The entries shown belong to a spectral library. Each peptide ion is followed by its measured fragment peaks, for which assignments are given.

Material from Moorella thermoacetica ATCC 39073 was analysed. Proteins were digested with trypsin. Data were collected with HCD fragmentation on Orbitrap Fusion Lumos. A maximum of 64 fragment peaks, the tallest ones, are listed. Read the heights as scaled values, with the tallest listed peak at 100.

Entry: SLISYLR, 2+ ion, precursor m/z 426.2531
120.081 6
127.051 2
136.076 71 imm. Y
136.085 1
147.113 1
155.046 2
158.093 1 y1-17
172.072 3
173.129 22 a2
175.119 8 y1
178.250 2
199.180 3 LI-28 internal
201.123 6 b2
227.176 1 LI internal
234.124 1
235.103 1
235.108 2
235.144 100
235.165 2
257.161 1
263.139 25
267.149 1
271.177 2 y2-17
274.119 3
274.188 2
312.156 1
353.185 2
359.149 1
375.234 1
381.158 2
387.272 10
421.190 2
451.267 3 y3
488.317 1
510.266 1
511.270 1
534.340 9
538.299 18 y4
589.367 4
623.353 2
624.356 4
633.378 1 y5-18
651.383 23 y5
681.409 6
737.434 1
Confidence in the match: 0.98

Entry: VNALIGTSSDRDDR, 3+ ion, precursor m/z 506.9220
110.072 6
129.102 11
131.082 8 GT-28 internal
136.076 8
143.082 8
147.113 7
156.077 9
157.133 6
158.092 9 y1-17
159.077 9 GT internal
169.097 15
175.119 50 y1
178.245 8
186.088 8 NA internal
186.123 6 a2
196.072 17
197.093 13 b2-17
214.083 18
214.119 51 b2
240.099 6
240.134 12
260.197 6
272.136 6 y2-18
281.141 10 y4^2
285.120 10
285.157 36 b3
290.146 63 y2
299.172 10 NAL internal
353.219 24
363.706 18
419.223 6
426.196 21
436.228 7
474.268 13
476.209 6 y8^2
493.252 67
504.721 56 y9^2
561.264 85
573.334 9
574.341 12
617.806 43 y11^2
624.293 43
629.360 6
653.324 67 y12^2
656.345 7
693.317 6
701.838 7 y13-17^2
710.346 41 y13^2
711.326 100
719.294 11
726.406 22
761.384 7
782.362 31
832.381 18
833.357 9
834.327 7
842.427 6
844.414 6
869.394 21
945.468 8
947.407 7
991.410 15 y9-17
1016.505 13
1130.541 8
Confidence in the match: 0.99

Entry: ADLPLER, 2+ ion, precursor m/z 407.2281
120.081 23
127.087 11
129.103 17
130.087 14
136.076 22
141.066 9
143.118 13
147.113 28
155.082 99
158.092 6 y1-17
159.076 7 a2
159.113 30
166.086 22
171.113 30
173.129 5
175.119 41 y1
182.081 51
183.149 8
187.071 10 b2
197.129 8
198.124 9
201.123 7
207.113 5
215.139 10
216.098 16
226.083 5
226.119 100
233.128 8
233.165 21
237.123 26
242.150 9
244.093 11
244.129 13
244.166 5
253.118 26
257.653 27 y4^2
260.197 6
261.159 5
266.078 8
270.089 5
274.187 6
288.203 23
294.182 10
302.114 23
304.162 7 y2
310.140 12
328.613 5
346.184 11
348.119 32
361.189 6
372.119 6
387.271 6
390.129 13
417.246 18 y3
459.267 11
497.273 7 y4-17
507.189 5
514.299 96 y4
516.194 10
516.317 7
572.352 11
613.369 7
627.383 17 y5
742.405 5 y6
Confidence in the match: 0.99

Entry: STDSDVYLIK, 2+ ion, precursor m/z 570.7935
110.072 11
120.081 9
129.102 13 y1-18
130.087 13 y1-17
136.076 7 imm. Y
143.082 47
147.113 23 y1
155.082 9
156.077 26
161.092 48 a2
171.077 27 b2-18
175.119 8
178.249 8
189.087 42 b2
197.129 9
212.103 18
217.081 7 TD internal
227.115 10
239.114 8
255.145 13
260.197 24 y2
277.156 6 YL internal
283.140 33
286.103 14 b3-18
318.094 10 DSD internal
328.224 7
329.226 14
354.216 8
373.281 20 y3
376.225 6 VYL internal
378.166 9 DVY internal
382.209 9
395.204 7
415.173 7
417.161 17 DSDV internal
465.195 9
486.212 8
491.250 7 DVYL internal
506.728 7
536.345 28 y4
557.249 8
558.250 9
561.275 19
561.778 26
562.288 7
578.281 10
580.226 24
635.416 19 y5
654.328 6
693.308 25
708.282 7
745.331 6
750.441 18 y6
757.366 8
758.369 15
837.473 46 y7
840.390 7
841.392 8
857.442 7
901.423 12
934.485 9 y8-18
940.458 9
952.499 100 y8
1042.517 10
Confidence in the match: 0.99

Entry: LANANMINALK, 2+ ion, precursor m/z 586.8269
129.103 12 y1-18
130.087 11 y1-17
141.066 8
141.102 11
147.113 22 y1
157.134 84 a2
158.093 26 AN-28 internal
169.062 7
169.097 18
185.129 62 b2
185.165 21
186.088 40 AN internal
213.160 22
240.135 6
246.091 6 NM internal
257.124 7 ANA internal
260.197 17 y2
268.166 6
299.172 59 b3
300.131 10 NAN internal
309.119 7
317.128 7 ANM internal
325.189 7
331.234 21 y3
342.214 7 a4
359.176 12 NMI internal
370.209 10 b4
422.203 13
428.251 11 y4-17
430.213 13 ANMI internal
431.170 15 NANM internal
444.739 19
445.281 58 y4
467.227 9 b5-17
527.229 10
544.255 20
553.244 8
558.362 55 y5
564.294 6
581.243 6
598.266 12 b6-17
615.293 12 b6
621.312 37
689.403 53 y6
695.285 8
711.348 6 b7-17
712.311 10
720.380 25
729.337 10
786.417 13 y7-17
791.419 17
803.445 98 y7
857.454 6 y8-17
874.483 65 y8
884.467 26
888.471 34
954.477 6
959.508 18
971.501 23 y9-17
988.526 100 y9
999.494 9
1042.537 20 y10-17
1059.563 47 y10
1070.532 16
Confidence in the match: 0.99